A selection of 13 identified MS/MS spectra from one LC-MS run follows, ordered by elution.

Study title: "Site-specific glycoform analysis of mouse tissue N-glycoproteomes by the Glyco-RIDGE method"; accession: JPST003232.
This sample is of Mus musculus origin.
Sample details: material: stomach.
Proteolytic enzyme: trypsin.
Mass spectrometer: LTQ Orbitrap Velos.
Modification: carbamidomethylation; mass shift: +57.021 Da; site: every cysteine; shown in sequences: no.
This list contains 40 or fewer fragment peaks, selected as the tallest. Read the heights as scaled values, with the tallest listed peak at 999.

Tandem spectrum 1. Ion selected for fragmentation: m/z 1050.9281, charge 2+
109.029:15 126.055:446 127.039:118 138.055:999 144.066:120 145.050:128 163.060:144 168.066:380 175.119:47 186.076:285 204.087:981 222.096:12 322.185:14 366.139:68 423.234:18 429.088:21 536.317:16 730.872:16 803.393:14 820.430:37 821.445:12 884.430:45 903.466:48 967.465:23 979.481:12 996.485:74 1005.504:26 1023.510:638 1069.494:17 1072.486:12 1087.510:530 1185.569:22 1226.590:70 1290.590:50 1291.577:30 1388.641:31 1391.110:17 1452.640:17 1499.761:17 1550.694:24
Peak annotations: y1 175.12, y2 322.19, y3 423.23, y4 536.32, HexNAc fragment oxonium 138.06, HexNAc fragment oxonium 144.07, HexNAc-2H2O oxonium 168.07, HexNAc-H2O oxonium 186.08, HexNAc oxonium 204.09, HexHexNAc oxonium 366.14, Y0 884.43, Y1 1087.51, Y2 1290.59, Y3 1452.64
Rank 1: M[Oxidation]SN[Glycan:HexNAc2Hex5]ITFR
Estimated probability: 90%
Next best: n/a

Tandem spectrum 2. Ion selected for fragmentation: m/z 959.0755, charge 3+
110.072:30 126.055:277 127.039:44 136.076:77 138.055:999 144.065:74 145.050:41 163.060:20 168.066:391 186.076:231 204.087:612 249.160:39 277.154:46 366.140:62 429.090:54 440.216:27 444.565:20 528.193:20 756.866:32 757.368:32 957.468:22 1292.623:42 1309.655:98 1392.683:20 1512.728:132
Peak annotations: y7 757.37, b2 277.15, b3 440.22, a2 249.16, HexNAc fragment oxonium 138.06, HexNAc fragment oxonium 144.07, HexNAc-2H2O oxonium 168.07, HexNAc-H2O oxonium 186.08, HexNAc oxonium 204.09, HexHexNAc oxonium 366.14, Hex2HexNAc oxonium 528.19, Y1^2 756.87, Y0 1309.66, Y1 1512.73, imm H 110.07, imm Y 136.08
Rank 1: YLYLASNHSNK, glycosylated (about 1566 Da of glycan, composition uncertain)
Estimated probability: 90%
Next best: n/a

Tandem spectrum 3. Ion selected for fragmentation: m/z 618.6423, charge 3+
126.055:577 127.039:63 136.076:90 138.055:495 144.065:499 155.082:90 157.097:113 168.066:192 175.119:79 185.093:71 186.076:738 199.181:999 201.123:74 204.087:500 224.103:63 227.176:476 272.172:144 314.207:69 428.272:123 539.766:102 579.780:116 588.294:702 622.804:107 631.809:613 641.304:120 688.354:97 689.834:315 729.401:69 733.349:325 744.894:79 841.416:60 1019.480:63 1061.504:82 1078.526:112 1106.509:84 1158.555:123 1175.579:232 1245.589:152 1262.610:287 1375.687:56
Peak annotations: y1 175.12, y2 272.17, y3 428.27, y6 729.40, y9 1078.53, y9^2 539.77, y10 1175.58, y10^2 588.29, y11 1262.61, y11^2 631.81, y12 1375.69, y12^2 688.35, b2 227.18, b3 314.21, y7-NH3 841.42, y10-NH3 1158.56, y10-NH3^2 579.78, y11-NH3 1245.59, y11-H2O^2 622.80, a2 199.18, HexNAc fragment oxonium 138.06, HexNAc fragment oxonium 144.07, HexNAc-2H2O oxonium 168.07, HexNAc-H2O oxonium 186.08, HexNAc oxonium 204.09, Y0^2 744.89, int PG 155.08, int SP-CO 157.10, int SP 185.09, int LS 201.12, imm Y 136.08
Rank 1: ILSPGYEATERPR plus O-linked sugar of composition HexNAc1Hex1 (+365.132 Da), site not determined
Estimated probability: 90%
Next best: n/a

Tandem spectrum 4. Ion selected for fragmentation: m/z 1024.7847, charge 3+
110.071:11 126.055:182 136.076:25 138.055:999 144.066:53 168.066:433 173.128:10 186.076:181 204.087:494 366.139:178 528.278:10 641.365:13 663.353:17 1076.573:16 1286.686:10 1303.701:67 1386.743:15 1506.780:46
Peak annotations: y5 663.35, y9 1076.57, b5 528.28, b6 641.37, HexNAc fragment oxonium 138.06, HexNAc fragment oxonium 144.07, HexNAc-2H2O oxonium 168.07, HexNAc-H2O oxonium 186.08, HexNAc oxonium 204.09, HexHexNAc oxonium 366.14, Y0 1303.70, Y1 1506.78
Rank 1: NITAQICIDKK with an N-glycan of about 1769 Da, composition not settled
Estimated probability: 90%
Next best: n/a

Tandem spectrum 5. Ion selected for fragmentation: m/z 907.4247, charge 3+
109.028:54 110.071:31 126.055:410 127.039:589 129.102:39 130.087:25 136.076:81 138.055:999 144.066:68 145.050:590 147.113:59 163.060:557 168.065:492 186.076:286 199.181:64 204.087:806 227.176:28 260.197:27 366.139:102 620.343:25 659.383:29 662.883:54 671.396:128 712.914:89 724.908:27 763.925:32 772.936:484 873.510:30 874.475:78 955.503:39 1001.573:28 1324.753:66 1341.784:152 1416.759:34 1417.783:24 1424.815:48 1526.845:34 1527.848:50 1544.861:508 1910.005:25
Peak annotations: y1 147.11, y2 260.20, y5 659.38, y7 873.51, y8 1001.57, b2 227.18, y1-H2O 129.10, y1-NH3 130.09, a2 199.18, HexNAc fragment oxonium 138.06, HexNAc fragment oxonium 144.07, HexNAc-2H2O oxonium 168.07, HexNAc-H2O oxonium 186.08, HexNAc oxonium 204.09, HexHexNAc oxonium 366.14, Y0^2 671.40, Y1^2 772.94, Y2^2 874.48, Y3^2 955.50, Y0 1341.78, Y1 1544.86, Y3 1910.01
Rank 1: LLN[Glycan:HexNAc2Hex6]QTLRENLK
Estimated probability: 90%
Next best: n/a

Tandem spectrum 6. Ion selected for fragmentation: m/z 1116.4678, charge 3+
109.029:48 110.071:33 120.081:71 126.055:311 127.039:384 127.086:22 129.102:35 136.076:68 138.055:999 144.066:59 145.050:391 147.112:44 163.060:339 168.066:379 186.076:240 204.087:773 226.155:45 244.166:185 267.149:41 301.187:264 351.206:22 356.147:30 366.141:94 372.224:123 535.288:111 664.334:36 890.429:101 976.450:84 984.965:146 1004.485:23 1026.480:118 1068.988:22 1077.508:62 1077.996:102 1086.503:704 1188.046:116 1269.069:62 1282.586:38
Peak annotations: y1 147.11, y2 244.17, y3 301.19, y4 372.22, y5 535.29, y6 664.33, y8 890.43, y1-H2O 129.10, y2-H2O 226.16, a2 267.15, HexNAc fragment oxonium 138.06, HexNAc fragment oxonium 144.07, HexNAc-2H2O oxonium 168.07, HexNAc-H2O oxonium 186.08, HexNAc oxonium 204.09, HexHexNAc oxonium 366.14, Y0^2 984.97, Y1^2 1086.50, Y2^2 1188.05, Y3^2 1269.07, int PEE 356.15, imm F 120.08, imm Y 136.08
Rank 1: FFQNGN[Glycan:HexNAc2Hex6]RTNPEEYAGPK
Estimated probability: 90%
Next best: n/a

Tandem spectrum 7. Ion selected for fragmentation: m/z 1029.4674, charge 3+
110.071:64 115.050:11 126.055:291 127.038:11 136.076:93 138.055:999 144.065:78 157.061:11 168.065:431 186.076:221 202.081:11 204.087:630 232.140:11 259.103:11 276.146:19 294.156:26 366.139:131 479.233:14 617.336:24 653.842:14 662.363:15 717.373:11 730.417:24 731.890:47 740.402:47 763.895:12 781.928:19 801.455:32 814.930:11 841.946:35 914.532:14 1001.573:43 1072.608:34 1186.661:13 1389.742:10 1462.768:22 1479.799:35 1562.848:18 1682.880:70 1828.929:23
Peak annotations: y2 232.14, y6 617.34, y7 730.42, y8 801.46, y9 914.53, y10 1001.57, y11 1072.61, y12 1186.66, y13^2 662.36, b3 294.16, b5 479.23, y13-NH3^2 653.84, b3-H2O 276.15, HexNAc fragment oxonium 138.06, HexNAc fragment oxonium 144.07, HexNAc-2H2O oxonium 168.07, HexNAc-H2O oxonium 186.08, HexNAc oxonium 204.09, HexHexNAc oxonium 366.14, Y0^2 740.40, Y1^2 841.95, Y0 1479.80, Y1 1682.88, Y1+Fuc 1828.93, imm H 110.07
Rank 1: GVHN[Glycan:HexNAc4Hex4Fuc1]ASLALSANIGR
Estimated probability: 90%
Next best: n/a

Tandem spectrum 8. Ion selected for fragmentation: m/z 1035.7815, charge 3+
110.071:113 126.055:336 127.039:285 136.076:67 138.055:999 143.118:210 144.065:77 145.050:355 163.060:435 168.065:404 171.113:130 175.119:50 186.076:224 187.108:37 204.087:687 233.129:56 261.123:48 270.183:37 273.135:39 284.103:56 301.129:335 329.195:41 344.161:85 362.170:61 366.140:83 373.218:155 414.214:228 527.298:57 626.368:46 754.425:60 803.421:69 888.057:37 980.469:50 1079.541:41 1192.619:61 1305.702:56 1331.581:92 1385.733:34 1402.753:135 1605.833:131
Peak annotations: b2 301.13, b3 414.21, b4 527.30, b5 626.37, b6 754.43, a2 273.14, HexNAc fragment oxonium 138.06, HexNAc fragment oxonium 144.07, HexNAc-2H2O oxonium 168.07, HexNAc-H2O oxonium 186.08, HexNAc oxonium 204.09, HexHexNAc oxonium 366.14, Y1^2 803.42, Y0 1402.75, Y1 1605.83, int LG-CO 143.12, int LG 171.11, imm H 110.07, imm Y 136.08
Rank 1: YHIIVQLGN[Glycan:HexNAc2Hex8]MSK
Estimated probability: 90%
Next best: n/a

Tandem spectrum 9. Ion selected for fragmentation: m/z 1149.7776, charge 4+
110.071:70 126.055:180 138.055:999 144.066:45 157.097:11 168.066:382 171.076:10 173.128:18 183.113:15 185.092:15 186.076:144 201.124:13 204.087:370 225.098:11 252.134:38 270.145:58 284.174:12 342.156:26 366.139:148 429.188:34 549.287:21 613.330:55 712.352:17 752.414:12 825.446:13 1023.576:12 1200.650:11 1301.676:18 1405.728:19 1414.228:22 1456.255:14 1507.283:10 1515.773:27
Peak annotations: y2 284.17, y4 549.29, y5 712.35, y6 825.45, y8 1023.58, y10^2 613.33, b3 342.16, b4 429.19, b7 752.41, HexNAc fragment oxonium 138.06, HexNAc fragment oxonium 144.07, HexNAc-2H2O oxonium 168.07, HexNAc-H2O oxonium 186.08, HexNAc oxonium 204.09, HexHexNAc oxonium 366.14, Y0^2 1414.23, Y1^2 1515.77, int SP-CO 157.10, int LS-CO 173.13, int LS-H2O 183.11, int SP 185.09, int LS 201.12, int HS 225.10, imm H 110.07
Rank 1: FGHSPLINLTGGLSHASDVVLYHQHK, glycosylated (about 1769 Da of glycan, composition uncertain)
Estimated probability: 90%
Next best: n/a

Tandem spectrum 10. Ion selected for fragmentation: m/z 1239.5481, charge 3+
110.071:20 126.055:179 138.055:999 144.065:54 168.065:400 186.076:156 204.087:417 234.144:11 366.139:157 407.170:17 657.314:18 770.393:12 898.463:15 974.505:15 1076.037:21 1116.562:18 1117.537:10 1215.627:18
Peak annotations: y2 234.14, b3 407.17, b5 657.31, b6 770.39, b7 898.46, b9 1116.56, b10 1215.63, HexNAc fragment oxonium 138.06, HexNAc fragment oxonium 144.07, HexNAc-2H2O oxonium 168.07, HexNAc-H2O oxonium 186.08, HexNAc oxonium 204.09, HexHexNAc oxonium 366.14, Y0^2 974.51, Y1^2 1076.04, imm H 110.07
Rank 1: YWGIHLQAFVQNGTVSK with an N-glycan of about 1769 Da, composition not settled
Estimated probability: 90%
Next best: n/a

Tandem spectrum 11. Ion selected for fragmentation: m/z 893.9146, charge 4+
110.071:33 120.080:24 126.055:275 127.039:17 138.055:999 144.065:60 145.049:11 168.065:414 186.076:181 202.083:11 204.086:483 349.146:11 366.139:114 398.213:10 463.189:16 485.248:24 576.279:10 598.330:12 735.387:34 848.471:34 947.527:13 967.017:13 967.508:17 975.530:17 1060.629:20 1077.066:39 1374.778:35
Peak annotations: y3 398.21, y4 485.25, y5 598.33, y6 735.39, y7 848.47, y8 947.53, y9 1060.63, y12 1374.78, b2 202.08, b3 349.15, b4 463.19, b5 576.28, HexNAc fragment oxonium 138.06, HexNAc fragment oxonium 144.07, HexNAc-2H2O oxonium 168.07, HexNAc-H2O oxonium 186.08, HexNAc oxonium 204.09, HexHexNAc oxonium 366.14, Y0^2 975.53, Y1^2 1077.07, imm H 110.07, imm F 120.08
Rank 1: NSFN[Glycan:HexNAc4Hex5]ISNLLVLHLSHNK
Estimated probability: 90%
Next best: n/a

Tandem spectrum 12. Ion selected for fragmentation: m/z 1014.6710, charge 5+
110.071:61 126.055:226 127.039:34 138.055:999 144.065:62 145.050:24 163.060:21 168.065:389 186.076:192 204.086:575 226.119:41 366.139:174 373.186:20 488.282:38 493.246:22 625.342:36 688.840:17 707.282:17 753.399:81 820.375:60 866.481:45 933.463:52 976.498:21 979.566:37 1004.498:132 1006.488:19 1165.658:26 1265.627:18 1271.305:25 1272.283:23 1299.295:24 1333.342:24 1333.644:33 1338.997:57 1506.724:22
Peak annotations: y4 488.28, y5 625.34, y7 753.40, y8 866.48, y9 979.57, y11 1165.66, b7 820.38, b8 933.46, b9 1004.50, b12^2 688.84, a9 976.50, HexNAc fragment oxonium 138.06, HexNAc fragment oxonium 144.07, HexNAc-2H2O oxonium 168.07, HexNAc-H2O oxonium 186.08, HexNAc oxonium 204.09, HexHexNAc oxonium 366.14, Y0^3 1271.31, Y1^3 1339.00, int PQ 226.12, int PQF 373.19, imm H 110.07
Rank 1: ERCGGFLIAPQFVMTAAHCN[Glycan:HexNAc3Hex4]GSEISVILGAHNINK
Estimated probability: 90%
Next best: n/a

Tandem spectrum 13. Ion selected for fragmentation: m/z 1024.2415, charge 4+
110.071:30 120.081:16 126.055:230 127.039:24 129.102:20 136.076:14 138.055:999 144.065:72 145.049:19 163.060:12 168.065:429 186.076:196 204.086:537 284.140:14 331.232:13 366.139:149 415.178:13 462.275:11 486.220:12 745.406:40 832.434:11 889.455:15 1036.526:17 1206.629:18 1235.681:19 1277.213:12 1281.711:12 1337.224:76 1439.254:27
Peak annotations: y3 331.23, y4 462.28, y6 745.41, y7 832.43, y8 889.46, y9 1036.53, y11 1206.63, y1-H2O 129.10, HexNAc fragment oxonium 138.06, HexNAc fragment oxonium 144.07, HexNAc-2H2O oxonium 168.07, HexNAc-H2O oxonium 186.08, HexNAc oxonium 204.09, HexHexNAc oxonium 366.14, Y0^2 1235.68, Y1^2 1337.22, int PW 284.14, int PWM 415.18, imm F 120.08
Rank 1: VPGLN[Glycan:HexNAc4Hex5]RTQLVSVGIFGSPWMALK picked at isotope +1
Estimated probability: 90%
Next best: n/a